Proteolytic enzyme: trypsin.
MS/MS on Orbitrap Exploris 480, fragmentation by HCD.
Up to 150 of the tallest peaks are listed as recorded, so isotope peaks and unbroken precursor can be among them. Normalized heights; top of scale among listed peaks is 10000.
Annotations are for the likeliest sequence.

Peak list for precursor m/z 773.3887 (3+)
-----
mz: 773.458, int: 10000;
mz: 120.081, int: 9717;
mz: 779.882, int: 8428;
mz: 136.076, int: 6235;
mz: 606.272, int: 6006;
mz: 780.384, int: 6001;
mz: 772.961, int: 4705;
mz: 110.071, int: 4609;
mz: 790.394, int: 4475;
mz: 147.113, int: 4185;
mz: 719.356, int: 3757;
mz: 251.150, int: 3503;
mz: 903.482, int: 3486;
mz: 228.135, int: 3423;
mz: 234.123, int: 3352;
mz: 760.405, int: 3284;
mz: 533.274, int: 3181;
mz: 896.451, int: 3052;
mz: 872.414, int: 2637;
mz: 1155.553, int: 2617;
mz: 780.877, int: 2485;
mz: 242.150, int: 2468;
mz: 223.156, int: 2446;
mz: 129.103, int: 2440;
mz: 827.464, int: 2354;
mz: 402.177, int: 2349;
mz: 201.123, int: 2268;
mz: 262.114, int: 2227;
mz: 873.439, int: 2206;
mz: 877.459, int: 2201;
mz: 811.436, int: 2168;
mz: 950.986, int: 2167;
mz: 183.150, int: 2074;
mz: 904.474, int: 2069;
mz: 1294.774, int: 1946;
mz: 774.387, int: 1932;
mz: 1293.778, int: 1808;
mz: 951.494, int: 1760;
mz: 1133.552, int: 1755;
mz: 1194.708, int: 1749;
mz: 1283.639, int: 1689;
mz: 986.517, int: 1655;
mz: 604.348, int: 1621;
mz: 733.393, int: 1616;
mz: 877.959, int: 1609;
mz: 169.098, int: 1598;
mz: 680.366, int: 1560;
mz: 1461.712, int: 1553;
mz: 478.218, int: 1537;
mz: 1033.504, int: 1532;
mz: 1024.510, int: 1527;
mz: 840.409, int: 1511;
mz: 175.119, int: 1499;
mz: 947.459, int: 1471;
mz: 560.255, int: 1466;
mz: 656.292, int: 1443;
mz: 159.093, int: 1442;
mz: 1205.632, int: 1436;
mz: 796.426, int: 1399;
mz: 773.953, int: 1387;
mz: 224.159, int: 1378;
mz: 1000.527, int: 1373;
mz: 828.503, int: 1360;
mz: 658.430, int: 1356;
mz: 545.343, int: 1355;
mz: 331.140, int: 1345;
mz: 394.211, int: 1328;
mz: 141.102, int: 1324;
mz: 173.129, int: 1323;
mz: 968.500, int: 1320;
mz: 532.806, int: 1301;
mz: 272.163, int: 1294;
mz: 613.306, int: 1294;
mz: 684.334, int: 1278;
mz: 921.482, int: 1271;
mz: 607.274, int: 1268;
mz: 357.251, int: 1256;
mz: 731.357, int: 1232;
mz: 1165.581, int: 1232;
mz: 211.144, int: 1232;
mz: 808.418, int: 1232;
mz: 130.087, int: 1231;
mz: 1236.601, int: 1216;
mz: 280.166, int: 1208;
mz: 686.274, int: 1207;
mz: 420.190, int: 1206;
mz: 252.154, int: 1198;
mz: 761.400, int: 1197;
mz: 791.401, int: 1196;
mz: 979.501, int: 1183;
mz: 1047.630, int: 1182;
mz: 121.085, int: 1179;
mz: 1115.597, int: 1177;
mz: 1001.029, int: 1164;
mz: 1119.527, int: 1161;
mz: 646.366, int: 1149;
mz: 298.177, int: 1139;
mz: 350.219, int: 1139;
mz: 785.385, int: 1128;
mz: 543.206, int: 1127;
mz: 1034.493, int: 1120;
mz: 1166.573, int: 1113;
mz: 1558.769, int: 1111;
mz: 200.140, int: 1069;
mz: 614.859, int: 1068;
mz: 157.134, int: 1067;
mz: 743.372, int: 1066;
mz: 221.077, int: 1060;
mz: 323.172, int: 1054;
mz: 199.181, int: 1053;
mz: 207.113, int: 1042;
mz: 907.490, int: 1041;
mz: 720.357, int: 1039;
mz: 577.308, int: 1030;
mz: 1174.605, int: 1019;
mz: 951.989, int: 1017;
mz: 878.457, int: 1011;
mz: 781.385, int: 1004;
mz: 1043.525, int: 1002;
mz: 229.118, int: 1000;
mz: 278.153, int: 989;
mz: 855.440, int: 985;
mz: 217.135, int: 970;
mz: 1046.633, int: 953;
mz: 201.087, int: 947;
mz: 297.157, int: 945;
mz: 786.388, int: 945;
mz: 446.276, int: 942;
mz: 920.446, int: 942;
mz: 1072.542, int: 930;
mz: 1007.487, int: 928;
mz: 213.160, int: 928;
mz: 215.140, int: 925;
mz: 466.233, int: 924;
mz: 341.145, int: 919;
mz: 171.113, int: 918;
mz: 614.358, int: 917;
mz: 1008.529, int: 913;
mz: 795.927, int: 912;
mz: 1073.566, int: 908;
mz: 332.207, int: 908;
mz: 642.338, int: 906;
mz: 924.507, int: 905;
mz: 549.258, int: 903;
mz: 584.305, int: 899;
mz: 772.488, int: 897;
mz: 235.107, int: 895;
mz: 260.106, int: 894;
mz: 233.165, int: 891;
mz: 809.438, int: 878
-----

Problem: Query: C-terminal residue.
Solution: Lysine, symbol K.

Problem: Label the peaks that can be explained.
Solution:
- 147.113: y1+
- 478.218: y4+
- 549.258: y5+
- 606.272: y6+
- 719.356: y7+
- 790.394: y8+
- 903.482: y9+
- 1165.581: y11+
- 1236.601: y12+
- 1461.712: y14+
- 731.357: y14++
- 1558.769: y15+
- 779.882: y15++
- 262.114: b2+
- 420.190: b4+
- 533.274: b5+
- 646.366: b6+
- 760.405: b7+
- 129.103: y1-H2O+
- 130.087: y1-NH3+
- 331.140: b3-H2O+
- 402.177: b4-H2O+
- 743.372: b7-NH3+
- 840.409: b8-NH3+
- 234.123: a2+
- 242.150: AIG internal
- 272.163: SAI internal
- 297.157: PQA internal
- 323.172: PPQ internal
- 394.211: PPQA internal
- 543.206: PPQAC[Methylthio] internal
- 656.292: PPQAC[Methylthio]I internal
- 120.081: immonium F
- 121.085: immonium F isotope
- 607.274: y6+ isotope
- 720.357: y7+ isotope
- 780.384: y15++ isotope
- 791.401: y8+ isotope

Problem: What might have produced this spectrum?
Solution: NFSAIINPPQAC[Methylthio]ILAIGASEDK 99%

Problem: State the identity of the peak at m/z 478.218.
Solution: m/z 478.218 is identified as y4+, representing the last 4 residues (SEDK), charge 1+.

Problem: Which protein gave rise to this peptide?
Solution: Dihydrolipoyllysine-residue acetyltransferase component of pyruvate dehydrogenase complex, mitochondrial (Dlat, P08461), residues 560 to 581.

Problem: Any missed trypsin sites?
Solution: None.